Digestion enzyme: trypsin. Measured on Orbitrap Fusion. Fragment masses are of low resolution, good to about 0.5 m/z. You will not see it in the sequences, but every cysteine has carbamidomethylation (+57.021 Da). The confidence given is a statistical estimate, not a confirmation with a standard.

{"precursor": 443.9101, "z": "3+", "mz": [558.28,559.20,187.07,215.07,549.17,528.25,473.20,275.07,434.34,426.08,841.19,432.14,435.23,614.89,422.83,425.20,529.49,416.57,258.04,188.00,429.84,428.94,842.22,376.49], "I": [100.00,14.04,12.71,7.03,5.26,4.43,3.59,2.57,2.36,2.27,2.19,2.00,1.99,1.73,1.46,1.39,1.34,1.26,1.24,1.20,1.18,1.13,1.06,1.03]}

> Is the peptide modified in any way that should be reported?
Negative.

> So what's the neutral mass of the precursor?
In daltons, 1328.708, from (m/z − 1.00728) × 3.

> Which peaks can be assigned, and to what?
558.28 y10++
187.07 a2
215.07 b2
549.17 y10-H2O++
528.25 b10++
473.20 y8++
275.07 y2

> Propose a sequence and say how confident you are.
TIGLIGHTFDQK
P(correct): 0.99

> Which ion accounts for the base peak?
The peak at m/z 558.28 is assigned to y10++, which represents the last 10 residues (GLIGHTFDQK), charge 2+.

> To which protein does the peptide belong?
ATP citrate synthase (KP509_03G038000, A0A8T2VAN5), residues 605 to 616; it is shared, with other genes numbering 1.

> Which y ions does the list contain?
y2, y8 and y10.

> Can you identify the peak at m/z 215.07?
The signal at m/z 215.07 corresponds to b2, namely the first 2 residues (TI), charge 1+.